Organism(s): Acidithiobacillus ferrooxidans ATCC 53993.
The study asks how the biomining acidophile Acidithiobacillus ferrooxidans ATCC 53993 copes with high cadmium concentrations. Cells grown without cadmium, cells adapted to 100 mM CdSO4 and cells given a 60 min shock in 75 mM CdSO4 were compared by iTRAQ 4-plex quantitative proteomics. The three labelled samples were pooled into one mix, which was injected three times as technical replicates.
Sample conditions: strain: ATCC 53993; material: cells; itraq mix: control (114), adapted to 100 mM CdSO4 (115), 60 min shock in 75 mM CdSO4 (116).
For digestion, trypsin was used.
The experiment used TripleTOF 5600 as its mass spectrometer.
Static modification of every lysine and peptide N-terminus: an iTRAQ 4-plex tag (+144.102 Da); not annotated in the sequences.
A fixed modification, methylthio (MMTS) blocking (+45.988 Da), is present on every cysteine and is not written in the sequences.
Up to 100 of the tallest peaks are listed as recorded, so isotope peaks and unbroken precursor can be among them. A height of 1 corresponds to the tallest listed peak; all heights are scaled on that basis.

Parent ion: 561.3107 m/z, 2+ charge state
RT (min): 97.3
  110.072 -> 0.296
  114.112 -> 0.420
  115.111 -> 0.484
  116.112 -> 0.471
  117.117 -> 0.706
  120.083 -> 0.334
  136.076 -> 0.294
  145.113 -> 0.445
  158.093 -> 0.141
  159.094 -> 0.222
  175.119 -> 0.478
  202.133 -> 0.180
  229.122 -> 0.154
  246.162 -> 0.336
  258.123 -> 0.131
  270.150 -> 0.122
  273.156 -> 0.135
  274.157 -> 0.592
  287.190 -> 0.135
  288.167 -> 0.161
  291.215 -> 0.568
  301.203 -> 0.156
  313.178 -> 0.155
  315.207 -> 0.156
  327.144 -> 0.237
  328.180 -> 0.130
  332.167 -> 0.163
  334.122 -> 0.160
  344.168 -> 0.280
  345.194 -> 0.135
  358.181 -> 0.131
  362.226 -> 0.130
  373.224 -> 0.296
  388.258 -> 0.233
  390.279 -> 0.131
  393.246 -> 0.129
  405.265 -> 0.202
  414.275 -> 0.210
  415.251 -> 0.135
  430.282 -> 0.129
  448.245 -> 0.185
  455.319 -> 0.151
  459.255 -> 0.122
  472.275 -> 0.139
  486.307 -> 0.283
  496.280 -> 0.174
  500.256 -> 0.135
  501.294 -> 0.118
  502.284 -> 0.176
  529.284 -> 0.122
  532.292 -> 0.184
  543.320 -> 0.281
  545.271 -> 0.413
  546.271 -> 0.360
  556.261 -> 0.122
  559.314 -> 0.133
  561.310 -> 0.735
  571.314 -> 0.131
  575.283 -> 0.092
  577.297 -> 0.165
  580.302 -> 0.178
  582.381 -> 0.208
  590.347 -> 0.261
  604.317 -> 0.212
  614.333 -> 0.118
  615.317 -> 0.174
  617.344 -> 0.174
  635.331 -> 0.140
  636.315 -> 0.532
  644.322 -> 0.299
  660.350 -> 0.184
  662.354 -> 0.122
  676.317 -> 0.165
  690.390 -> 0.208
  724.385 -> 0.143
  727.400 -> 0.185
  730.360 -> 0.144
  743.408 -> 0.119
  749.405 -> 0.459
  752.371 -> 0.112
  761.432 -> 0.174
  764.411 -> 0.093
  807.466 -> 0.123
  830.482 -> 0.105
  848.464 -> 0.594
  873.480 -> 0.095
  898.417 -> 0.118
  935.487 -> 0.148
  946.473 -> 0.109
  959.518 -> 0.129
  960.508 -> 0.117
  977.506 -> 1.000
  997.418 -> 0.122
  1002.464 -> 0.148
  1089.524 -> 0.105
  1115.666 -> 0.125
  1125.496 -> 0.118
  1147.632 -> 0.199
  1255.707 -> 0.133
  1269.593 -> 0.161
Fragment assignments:
mz,ion
175.119,y1 +R
636.315,y5
749.405,y6 +I
848.464,y7 +V
274.157,b1 +E
373.224,b2 +V
486.307,b3 +I
543.320,b4 +G
690.390,b5 +F
761.432,b6 +A
158.093,y1-NH3
344.168,y2-NH3
743.408,b6-H2O
561.310,precursor++
120.083,immonium F
159.094,immonium W
114.112,reporter ion
115.111,reporter ion
116.112,reporter ion
117.117,reporter ion
Proposed peptides:
1) EVIGFAWR [near certain]
Modified residues: only the fixed ones
Elemental formula: C51[13C]3H80N13[15N]O12
Calculated monoisotopic mass: 1120.6151 Da
Mass error: -7.4 ppm
Intensity explained: 35%
Bond coverage: 7 of 7
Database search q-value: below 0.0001
Taxon: Acidithiobacillus ferrooxidans
Observed mass: 1120.607 Da
Order not fixed by the main ion series: none